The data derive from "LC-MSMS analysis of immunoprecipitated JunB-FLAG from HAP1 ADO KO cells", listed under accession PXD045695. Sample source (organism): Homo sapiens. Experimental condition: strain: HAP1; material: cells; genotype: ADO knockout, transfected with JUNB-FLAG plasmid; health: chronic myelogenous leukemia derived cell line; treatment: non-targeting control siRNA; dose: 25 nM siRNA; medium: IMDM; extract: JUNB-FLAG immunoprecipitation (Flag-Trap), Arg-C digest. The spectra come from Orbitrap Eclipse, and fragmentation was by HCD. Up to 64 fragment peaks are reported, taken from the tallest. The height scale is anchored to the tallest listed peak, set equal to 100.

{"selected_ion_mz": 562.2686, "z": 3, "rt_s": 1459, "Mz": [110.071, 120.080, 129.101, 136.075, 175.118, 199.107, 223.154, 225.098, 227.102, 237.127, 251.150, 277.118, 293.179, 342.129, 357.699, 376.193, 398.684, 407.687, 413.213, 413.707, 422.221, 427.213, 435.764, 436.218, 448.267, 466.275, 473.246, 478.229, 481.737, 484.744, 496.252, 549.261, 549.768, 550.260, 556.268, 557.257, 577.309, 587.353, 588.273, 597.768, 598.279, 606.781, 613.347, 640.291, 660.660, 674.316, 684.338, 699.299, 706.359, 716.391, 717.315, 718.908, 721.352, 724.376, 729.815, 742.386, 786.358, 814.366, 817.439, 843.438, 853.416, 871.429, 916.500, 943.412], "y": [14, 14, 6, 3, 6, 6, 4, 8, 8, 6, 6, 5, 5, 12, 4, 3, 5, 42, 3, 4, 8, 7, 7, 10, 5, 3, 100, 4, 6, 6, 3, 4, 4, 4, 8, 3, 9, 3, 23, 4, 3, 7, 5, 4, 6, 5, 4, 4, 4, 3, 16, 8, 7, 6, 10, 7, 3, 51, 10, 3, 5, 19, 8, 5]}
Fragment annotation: 110.071 = imm. H, 120.080 = imm. F, 175.118 = y1, 199.107 = EP-CO internal, 225.098 = b2, 227.102 = EP internal, 237.127 = y4^2, 277.118 = FE internal, 342.129 = PED internal, 376.193 = y3, 398.684 = y7-H2O^2, 407.687 = y7^2, 427.213 = b7-H2O^2, 436.218 = b7^2, 448.267 = b4-H2O, 466.275 = b4, 473.246 = y4, 484.744 = b8^2, 549.261 = b9^2, 549.768 = b9^2 isotope, 556.268 = prec-H2O^3, 588.273 = y5, 597.768 = b10-H2O^2, 606.781 = b10^2, 613.347 = b5, 699.299 = y6-H2O, 717.315 = y6, 724.376 = b6-H2O, 742.386 = b6, 814.366 = y7, 843.438 = a7, 853.416 = b7-H2O, 871.429 = b7, 943.412 = y8
Best match: HSKLFEEPEDPSNR
How sure: almost certain, 99%
Could also be: none found
Modified residues: none
Calculated monoisotopic mass: 1683.7853 Da
Precursor error: -0.8 ppm
Explained intensity: 73%
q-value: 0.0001
Measured neutral mass: 1683.784 Da
Order not fixed by the main ion series: H1-S2, K3-L4, S12-N13